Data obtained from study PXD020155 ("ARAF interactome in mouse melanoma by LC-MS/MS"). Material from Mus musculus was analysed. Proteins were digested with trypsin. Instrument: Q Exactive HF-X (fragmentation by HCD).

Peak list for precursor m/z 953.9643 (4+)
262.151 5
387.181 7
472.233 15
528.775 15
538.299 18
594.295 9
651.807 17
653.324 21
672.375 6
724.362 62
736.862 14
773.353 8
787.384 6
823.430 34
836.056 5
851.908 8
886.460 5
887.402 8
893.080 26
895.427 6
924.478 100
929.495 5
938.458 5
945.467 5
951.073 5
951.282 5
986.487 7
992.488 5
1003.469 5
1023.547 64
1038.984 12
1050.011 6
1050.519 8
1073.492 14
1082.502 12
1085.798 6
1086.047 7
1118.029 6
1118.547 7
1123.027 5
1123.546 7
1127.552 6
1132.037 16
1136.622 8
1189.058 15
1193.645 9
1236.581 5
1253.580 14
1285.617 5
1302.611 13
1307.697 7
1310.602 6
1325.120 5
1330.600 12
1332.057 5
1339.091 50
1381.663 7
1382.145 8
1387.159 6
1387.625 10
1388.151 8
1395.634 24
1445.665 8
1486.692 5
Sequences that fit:
* RRTDEDAVLMDGLTESDTASVNENGLVTVADYISR (confidence 99%)
Formula: C157H258N46O62S
Calculated monoisotopic mass: 3811.8170 Da
Mass error: +2.9 ppm
Matched intensity: 80%
Bond coverage: 24 of 34
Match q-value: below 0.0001
Organism: Mus musculus
Neutral mass: 3811.828 Da
Stretches of unproven order: R1-D6, A7-V8, G12-L13, D17-T18, Y32-I33, S34-R35
Interpreted peaks:
mz,ion
924.478,y8
1023.547,y9
724.362,y6
1339.091,b25 2+
823.430,y7
893.080,b25 3+
1395.634,b26 2+
653.324,y5
538.299,y4
651.807,b11 2+
1132.037,b21 2+
472.233,b8 2+
528.775,b9 2+
1189.058,b22 2+
1253.580,b23 2+
736.862,b13 2+
1073.492,b20-H2O 2+
1302.611,b11
1038.984,b19 2+
1082.502,b20 2+
1330.600,b25-NH3 2+
1193.645,y11
594.295,b10 2+
773.353,b6
851.908,b15 2+
1136.622,y10
1307.697,y12
387.181,b6 2+
895.427,b16 2+
1310.602,b24 2+
787.384,b14 2+
262.151,y2
1486.692,b28-H2O 2+
1123.027,b21-H2O 2+
1003.469,b18 2+
836.056,b23 3+